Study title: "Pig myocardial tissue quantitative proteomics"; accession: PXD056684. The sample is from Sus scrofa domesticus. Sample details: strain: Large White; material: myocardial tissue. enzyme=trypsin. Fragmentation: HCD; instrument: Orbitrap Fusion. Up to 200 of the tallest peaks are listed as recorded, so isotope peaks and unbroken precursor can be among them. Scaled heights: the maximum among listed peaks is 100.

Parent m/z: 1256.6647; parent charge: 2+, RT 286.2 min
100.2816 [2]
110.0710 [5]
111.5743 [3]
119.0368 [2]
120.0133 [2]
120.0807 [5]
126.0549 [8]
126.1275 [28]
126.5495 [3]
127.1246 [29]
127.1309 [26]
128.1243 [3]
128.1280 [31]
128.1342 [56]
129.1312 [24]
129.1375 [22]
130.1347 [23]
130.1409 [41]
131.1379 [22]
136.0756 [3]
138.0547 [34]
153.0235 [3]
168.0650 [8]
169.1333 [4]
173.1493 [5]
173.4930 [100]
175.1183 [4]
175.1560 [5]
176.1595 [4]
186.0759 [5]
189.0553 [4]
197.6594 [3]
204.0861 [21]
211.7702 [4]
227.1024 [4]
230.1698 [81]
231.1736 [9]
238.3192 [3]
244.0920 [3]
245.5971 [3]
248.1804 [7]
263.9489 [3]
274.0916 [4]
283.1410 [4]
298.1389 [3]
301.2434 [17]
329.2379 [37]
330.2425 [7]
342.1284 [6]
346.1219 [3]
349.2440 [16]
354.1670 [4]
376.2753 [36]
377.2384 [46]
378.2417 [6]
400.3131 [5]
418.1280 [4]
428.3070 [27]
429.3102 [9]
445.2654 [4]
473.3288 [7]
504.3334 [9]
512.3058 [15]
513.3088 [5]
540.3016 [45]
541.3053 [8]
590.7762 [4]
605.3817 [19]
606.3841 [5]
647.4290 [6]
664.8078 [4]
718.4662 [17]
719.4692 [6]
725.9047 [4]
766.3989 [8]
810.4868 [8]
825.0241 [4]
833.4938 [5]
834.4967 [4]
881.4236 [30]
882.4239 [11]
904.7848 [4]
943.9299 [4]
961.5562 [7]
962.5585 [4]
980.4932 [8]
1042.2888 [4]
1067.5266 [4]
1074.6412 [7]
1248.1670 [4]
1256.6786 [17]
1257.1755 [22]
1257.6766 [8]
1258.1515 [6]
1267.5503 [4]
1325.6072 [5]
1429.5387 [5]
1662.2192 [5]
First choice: (+229.16)-FYPEDVSEELIQDITQK(+229.16)
Est. probability: 0.99
Molecular formula: C108[13C]8H180N22[15N]2O37; Calculated mass: 2511.3150 Da; Error: -0.1 ppm; Share of listed intensity explained: 60%; Bonds covered: 14 of 16; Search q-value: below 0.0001
Marked peaks: 120.0807 = Imm-F | 126.1275 = tag reporter | 127.1246 = tag reporter | 127.1309 = tag reporter | 128.1243 = tag reporter | 128.1280 = tag reporter | 128.1342 = tag reporter | 129.1312 = tag reporter | 129.1375 = tag reporter | 130.1347 = tag reporter | 130.1409 = tag reporter | 131.1379 = tag reporter | 136.0756 = Imm-Y | 230.1698 = cleaved tag | 231.1736 = cleaved tag isotope | 342.1284 = int(PED) | 346.1219 = int(SEE) | 349.2440 = a1 | 376.2753 = y1 | 377.2384 = b1 | 378.2417 = b1 isotope | 504.3334 = y2 | 512.3058 = a2 | 513.3088 = a2 isotope | 540.3016 = b2 | 541.3053 = b2 isotope | 605.3817 = y3 | 606.3841 = y3 isotope | 718.4662 = y4 | 719.4692 = y4 isotope | 766.3989 = b4 | 833.4938 = y5 | 834.4967 = y5 isotope | 881.4236 = b5 | 882.4239 = b5 isotope | 961.5562 = y6 | 962.5585 = y6 isotope | 980.4932 = b6 | 1067.5266 = b7 | 1074.6412 = y7 | 1325.6072 = b9